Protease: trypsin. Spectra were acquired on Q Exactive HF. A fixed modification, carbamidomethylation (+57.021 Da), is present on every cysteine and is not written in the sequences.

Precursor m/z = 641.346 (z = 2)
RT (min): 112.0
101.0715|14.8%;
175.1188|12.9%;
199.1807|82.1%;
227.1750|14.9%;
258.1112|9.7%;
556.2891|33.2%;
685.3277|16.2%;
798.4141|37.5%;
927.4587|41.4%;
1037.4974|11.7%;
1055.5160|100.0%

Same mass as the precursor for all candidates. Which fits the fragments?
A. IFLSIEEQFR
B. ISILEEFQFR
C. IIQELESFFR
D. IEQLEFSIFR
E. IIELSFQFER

Best fit: C
Matched b and y ions stand at 1 for A, 1 for B, 7 for C, 2 for D and 3 for E.

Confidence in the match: 99%
Peaks accounted for: imm. Q (101.0715), y1+ (175.1188), a2+ (199.1807), b2+ (227.1750), y4+ (556.2891), y5+ (685.3277), y6+ (798.4141), y7+ (927.4587), y8-H2O+ (1037.4974), y8+ (1055.5160)